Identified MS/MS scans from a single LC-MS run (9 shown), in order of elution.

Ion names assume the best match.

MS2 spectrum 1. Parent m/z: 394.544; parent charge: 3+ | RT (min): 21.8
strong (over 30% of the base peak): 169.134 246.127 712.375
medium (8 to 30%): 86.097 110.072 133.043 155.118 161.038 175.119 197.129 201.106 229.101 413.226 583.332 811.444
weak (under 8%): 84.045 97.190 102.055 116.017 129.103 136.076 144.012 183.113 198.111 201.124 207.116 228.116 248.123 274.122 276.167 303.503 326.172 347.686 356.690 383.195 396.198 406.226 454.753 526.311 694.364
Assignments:
84.05  Imm-E-H2O
86.10  Imm-L/I
102.06  Imm-E
110.07  Imm-H
133.04  a(1)
169.13  int(PV-CO)
175.12  y(1)
197.13  int(PV)
198.11  y(3)-H2O++
207.12  y(3)++
246.13  a(2)
274.12  b(2)
276.17  y(2)
303.50  y(8)+++
326.17  int(PVE)
347.69  y(6)-H2O++
356.69  y(6)++
383.20  int(PVEG)
396.20  y(3)-NH3
406.23  y(7)++
413.23  y(3)
454.75  y(8)++
526.31  y(4)
583.33  y(5)
694.36  y(6)-H2O
712.38  y(6)
811.44  y(7)
Proposed peptide: C(+57.02)LPVEGIHTR
Confidence in the match: 99%
Share of listed intensity explained: 82%
Stretches of unproven order: C1-L2

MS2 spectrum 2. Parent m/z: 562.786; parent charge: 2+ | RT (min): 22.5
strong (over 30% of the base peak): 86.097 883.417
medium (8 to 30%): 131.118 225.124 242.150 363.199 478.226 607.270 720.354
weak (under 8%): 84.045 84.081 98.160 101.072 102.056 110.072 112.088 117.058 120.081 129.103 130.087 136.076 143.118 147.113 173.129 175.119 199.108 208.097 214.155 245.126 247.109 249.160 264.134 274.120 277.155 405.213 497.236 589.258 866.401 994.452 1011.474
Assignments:
84.05  Imm-E-H2O
86.10  Imm-L/I
101.07  Imm-Q
102.06  Imm-E
112.09  Imm-R-NH3
136.08  Imm-Y
175.12  y(1)
214.16  a(2)
225.12  b(2)-NH3
242.15  b(2)
245.13  y(2)-NH3
249.16  int(YL-CO)
277.16  int(YL)
363.20  y(3)
405.21  b(3)
478.23  y(4)
497.24  y(8)-H2O++
589.26  y(5)-H2O
607.27  y(5)
720.35  y(6)
883.42  y(7)
994.45  y(8)-NH3
1011.47  y(8)
Proposed peptide: IQYLEDTSR
Confidence in the match: 99%
Share of listed intensity explained: 79%
Stretches of unproven order: T7-S8

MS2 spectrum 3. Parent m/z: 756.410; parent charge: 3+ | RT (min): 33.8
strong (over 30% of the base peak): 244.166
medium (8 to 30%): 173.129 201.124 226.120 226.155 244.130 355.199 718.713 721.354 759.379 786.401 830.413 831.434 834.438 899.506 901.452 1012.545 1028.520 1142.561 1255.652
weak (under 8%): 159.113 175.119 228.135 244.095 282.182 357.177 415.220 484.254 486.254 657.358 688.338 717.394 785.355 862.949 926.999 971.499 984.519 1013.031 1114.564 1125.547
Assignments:
173.13  a(2)
201.12  b(2)
226.16  y(2)-H2O
228.14  int(LN)
244.10  int(NE)
244.13  int(DK)
244.17  y(2)
282.18  b(3)-H2O
355.20  y(3)-H2O
357.18  int(NEL)
415.22  b(4)
486.25  y(8)++
657.36  b(6)
717.39  b(13)++
718.71  y(19)+++
721.35  y(6)
786.40  b(7)
834.44  y(7)
862.95  y(15)++
927.00  y(16)++
971.50  y(8)
984.52  y(17)++
1028.52  y(9)
1142.56  y(10)
1255.65  y(11)
Proposed peptide: LSVDKNELLLNGHLNYAEPK
Confidence in the match: 99%
Share of listed intensity explained: 71%
Stretches of unproven order: N15-E18, P19-K20

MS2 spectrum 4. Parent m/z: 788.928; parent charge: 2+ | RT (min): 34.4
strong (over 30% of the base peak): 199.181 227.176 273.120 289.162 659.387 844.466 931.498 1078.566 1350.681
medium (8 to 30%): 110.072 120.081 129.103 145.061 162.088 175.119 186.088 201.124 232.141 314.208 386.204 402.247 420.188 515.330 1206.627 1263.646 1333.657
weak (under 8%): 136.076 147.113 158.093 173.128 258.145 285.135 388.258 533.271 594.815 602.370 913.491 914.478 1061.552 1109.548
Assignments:
120.08  Imm-F
145.06  int(SG)
158.09  y(1)-NH3
173.13  int(IS-CO)
175.12  y(1)
186.09  int(GQ)
199.18  a(2)
201.12  int(IS)
227.18  b(2)
232.14  y(2)
258.15  int(ISG)
273.12  int(SGQ)
289.16  y(3)
314.21  b(3)
386.20  int(ISGQ)
402.25  y(4)
420.19  int(SGQF)
515.33  y(5)
594.82  y(12)-H2O++
602.37  y(6)
659.39  y(7)
844.47  y(9)
913.49  y(10)-H2O
914.48  y(10)-NH3
931.50  y(10)
1078.57  y(11)
1206.63  y(12)
1263.65  y(13)
1333.66  y(14)-NH3
1350.68  y(14)
Proposed peptide: LISGQFSGQGSLIGGR
Confidence in the match: 99%
Share of listed intensity explained: 92%
Stretches of unproven order: G8-Q9

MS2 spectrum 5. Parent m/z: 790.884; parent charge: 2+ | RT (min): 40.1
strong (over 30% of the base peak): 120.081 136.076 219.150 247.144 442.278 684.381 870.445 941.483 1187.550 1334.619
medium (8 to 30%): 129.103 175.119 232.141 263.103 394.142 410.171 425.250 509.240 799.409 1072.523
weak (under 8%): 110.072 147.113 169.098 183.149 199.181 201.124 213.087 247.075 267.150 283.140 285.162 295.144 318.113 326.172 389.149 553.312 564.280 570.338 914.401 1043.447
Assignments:
120.08  Imm-F
175.12  y(1)
219.15  a(2)
232.14  y(2)
247.08  int(DM)
247.14  b(2)
263.10  int(FD)
267.15  int(FF-CO)
295.14  int(FF)
318.11  int(DMA)
389.15  int(DMAA)
394.14  int(FDM)
410.17  int(FFD)
425.25  y(4)-NH3
442.28  y(4)
509.24  b(4)
553.31  y(5)-NH3
570.34  y(5)
684.38  y(6)
799.41  y(7)
870.45  y(8)
941.48  y(9)
1072.52  y(10)
1187.55  y(11)
1334.62  y(12)
Proposed peptide: VFFDMAADNQPIGR
Confidence in the match: 99%
Share of listed intensity explained: 85%
Stretches of unproven order: V1-F2, P11-I12

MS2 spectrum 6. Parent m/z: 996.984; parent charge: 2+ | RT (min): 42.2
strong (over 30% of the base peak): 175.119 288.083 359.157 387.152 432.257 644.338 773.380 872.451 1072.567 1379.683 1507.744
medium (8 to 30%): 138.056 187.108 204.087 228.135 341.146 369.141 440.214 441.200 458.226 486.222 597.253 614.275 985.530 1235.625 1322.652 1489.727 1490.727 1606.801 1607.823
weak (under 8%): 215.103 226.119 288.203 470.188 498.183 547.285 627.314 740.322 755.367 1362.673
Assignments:
175.12  y(1)
187.11  int(DV-CO)
215.10  int(DV)
228.14  int(VQ)
288.08  b(3)
288.20  y(2)
359.16  a(4)
369.14  b(4)-H2O
387.15  b(4)
432.26  y(4)
441.20  int(VEPD)
458.23  a(5)
486.22  b(5)
547.29  y(5)
597.25  b(6)-NH3
614.28  b(6)
627.31  y(6)-NH3
644.34  y(6)
740.32  b(8)-H2O
755.37  y(7)-H2O
773.38  y(7)
872.45  y(8)
985.53  y(9)
1072.57  y(10)
1235.63  y(11)
1322.65  y(12)
1379.68  y(13)
1489.73  y(14)-H2O
1490.73  y(14)-NH3
1507.74  y(14)
1606.80  y(15)
Proposed peptide: DGDVVQGSYSLVEPDGSIR
Confidence in the match: 99%
Share of listed intensity explained: 91%
Stretches of unproven order: D1-D3, G16-S17

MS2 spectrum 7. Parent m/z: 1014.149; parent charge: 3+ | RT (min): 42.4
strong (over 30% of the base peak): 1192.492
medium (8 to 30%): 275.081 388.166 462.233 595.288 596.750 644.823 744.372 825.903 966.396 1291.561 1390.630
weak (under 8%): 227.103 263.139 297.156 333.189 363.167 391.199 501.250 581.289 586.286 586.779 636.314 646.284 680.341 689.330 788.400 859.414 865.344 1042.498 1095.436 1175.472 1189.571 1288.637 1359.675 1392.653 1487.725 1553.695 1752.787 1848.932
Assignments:
227.10  int(PE)
263.14  int(YV)
275.08  b(2)
333.19  y(3)
363.17  int(AQY)
388.17  b(3)
391.20  int(QYV)
462.23  y(4)
501.25  b(4)
586.29  b(10)-H2O++
586.78  b(10)-NH3++
595.29  b(10)++
596.75  y(10)++
636.31  b(11)-NH3++
644.82  b(11)++
646.28  y(11)++
680.34  b(12)++
744.37  b(6)
825.90  b(14)++
865.34  y(7)
966.40  y(8)
1042.50  b(9)
1095.44  y(9)
1175.47  y(10)-NH3
1189.57  b(10)
1192.49  y(10)
1288.64  b(11)
1291.56  y(11)
1359.68  b(12)
1390.63  y(12)
1487.73  b(13)
1553.70  y(13)
1752.79  y(15)
1848.93  b(16)
Proposed peptide: NC(+57.02)ILKDPNSFVAQYVVPETC(+57.02)QDESAR
Confidence in the match: 99%
Share of listed intensity explained: 95%
Stretches of unproven order: N1-C2, K5-D6, P7-S9, C20-D22, S24-R26

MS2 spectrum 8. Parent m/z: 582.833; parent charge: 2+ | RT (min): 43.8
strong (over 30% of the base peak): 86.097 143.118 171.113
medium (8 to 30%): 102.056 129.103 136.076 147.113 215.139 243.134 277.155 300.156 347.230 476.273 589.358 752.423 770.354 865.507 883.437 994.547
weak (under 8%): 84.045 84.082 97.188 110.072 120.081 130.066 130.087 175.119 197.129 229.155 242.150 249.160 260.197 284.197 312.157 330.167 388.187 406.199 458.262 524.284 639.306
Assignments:
84.05  Imm-E-H2O
84.08  Imm-K-NH3
86.10  Imm-L/I
102.06  Imm-E
129.10  y(1)-H2O
130.09  y(1)-NH3
136.08  Imm-Y
143.12  a(2)
147.11  y(1)
171.11  b(2)
215.14  int(LE-CO)
243.13  int(LE)
249.16  int(LY-CO)
260.20  y(2)
277.16  int(LY)
300.16  b(3)
312.16  int(LES-H2O)
330.17  int(LES)
347.23  y(3)
388.19  int(ELY-H2O)
406.20  int(ELY)
458.26  y(4)-H2O
476.27  y(4)
589.36  y(5)
752.42  y(6)
865.51  y(7)
994.55  y(8)
Proposed peptide: GLELYLESLK
Confidence in the match: 99%
Share of listed intensity explained: 87%
Stretches of unproven order: G1-L2

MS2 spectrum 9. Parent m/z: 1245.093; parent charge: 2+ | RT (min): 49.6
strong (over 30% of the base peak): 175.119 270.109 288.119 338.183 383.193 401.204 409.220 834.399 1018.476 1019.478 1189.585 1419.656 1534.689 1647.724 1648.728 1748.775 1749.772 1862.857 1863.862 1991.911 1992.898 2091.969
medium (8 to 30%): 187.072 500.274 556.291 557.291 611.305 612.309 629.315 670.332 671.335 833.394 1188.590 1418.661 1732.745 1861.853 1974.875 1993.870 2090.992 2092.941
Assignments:
175.12  y(1)
187.07  b(2)
270.11  b(3)-H2O
288.12  b(3)
338.18  y(2)
383.19  b(4)-H2O
401.20  b(4)
409.22  y(3)
500.27  b(5)
556.29  y(4)
611.31  b(6)-H2O
629.32  b(6)
670.33  y(5)
833.39  y(6)
1018.48  y(8)
1188.59  y(10)
Proposed peptide: DATIVELTNDNDGLGQYNFAYR
Confidence in the match: 99%
Share of listed intensity explained: 41%
Stretches of unproven order: D1-A2, L7-D12, G13-L14, G15-Q16

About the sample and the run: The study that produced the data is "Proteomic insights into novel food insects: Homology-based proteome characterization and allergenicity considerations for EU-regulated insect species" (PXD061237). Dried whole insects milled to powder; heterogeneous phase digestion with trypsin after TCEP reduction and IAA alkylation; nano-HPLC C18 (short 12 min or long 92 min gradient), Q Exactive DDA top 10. Sample details: material: dried whole insect powder. The digesting enzyme was trypsin. Spectra from Q Exactive HF.